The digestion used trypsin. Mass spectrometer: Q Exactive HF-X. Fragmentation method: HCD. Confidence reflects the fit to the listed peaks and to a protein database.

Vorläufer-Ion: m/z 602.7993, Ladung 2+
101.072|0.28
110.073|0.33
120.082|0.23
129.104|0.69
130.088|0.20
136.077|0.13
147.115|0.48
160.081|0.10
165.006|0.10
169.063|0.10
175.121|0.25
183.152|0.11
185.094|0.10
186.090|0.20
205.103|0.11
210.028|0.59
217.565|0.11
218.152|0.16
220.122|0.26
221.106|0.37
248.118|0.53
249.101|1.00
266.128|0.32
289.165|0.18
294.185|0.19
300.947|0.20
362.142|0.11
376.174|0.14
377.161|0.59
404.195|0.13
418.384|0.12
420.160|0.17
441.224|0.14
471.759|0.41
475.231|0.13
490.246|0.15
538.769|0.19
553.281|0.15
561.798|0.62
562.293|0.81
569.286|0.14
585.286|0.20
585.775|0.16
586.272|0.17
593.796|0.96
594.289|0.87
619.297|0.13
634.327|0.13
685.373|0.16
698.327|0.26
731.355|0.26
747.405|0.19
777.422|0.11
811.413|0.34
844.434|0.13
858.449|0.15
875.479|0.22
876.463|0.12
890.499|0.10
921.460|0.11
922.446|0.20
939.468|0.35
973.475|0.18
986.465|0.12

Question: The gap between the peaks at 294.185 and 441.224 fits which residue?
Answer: Subtraction gives 147.039, which matches the residue mass of methionine (M) with oxidation (147.035).

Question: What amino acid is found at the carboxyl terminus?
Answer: The residue is lysine (K).

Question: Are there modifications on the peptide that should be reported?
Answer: The answer is yes: oxidation on M7.

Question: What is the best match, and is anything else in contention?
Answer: QHQIEQM[Oxidation]FK
Estimated confidence: confident, 99%
Next best: none

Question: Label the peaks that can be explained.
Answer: y(1) +K at 147.115, y(2) +F at 294.185, y(3) +M[Oxidation] at 441.224, y(4) +Q at 569.286, y(5) +E at 698.327, y(6) +I at 811.413, y(7) +Q at 939.468, y(8)^2 +H at 538.769, b(2) +QH at 266.128, y(1)-H2O at 129.104, y(1)-NH3 at 130.088, y(5)-CH4SO at 634.327, y(7)-CH4SO at 875.479, y(7)-H2O at 921.460, y(7)-NH3 at 922.446, b(2)-H2O at 248.118, b(2)-NH3 at 249.101, b(3)-H2O at 376.174, b(3)-NH3 at 377.161, b(4)-NH3 at 490.246, b(5)-NH3 at 619.297, a(1) at 101.072, p-H2O^2 at 593.796, p-NH3^2 at 594.289, imm(H) at 110.073, imm(F) at 120.082
Apparently also in the isolation window: MTEIQNDAQR, 2+, precursor 603.29. Ions: y(1) at 175.121, b(3) at 362.142, b(4) at 475.231, y(6) at 731.355, y(7) at 844.434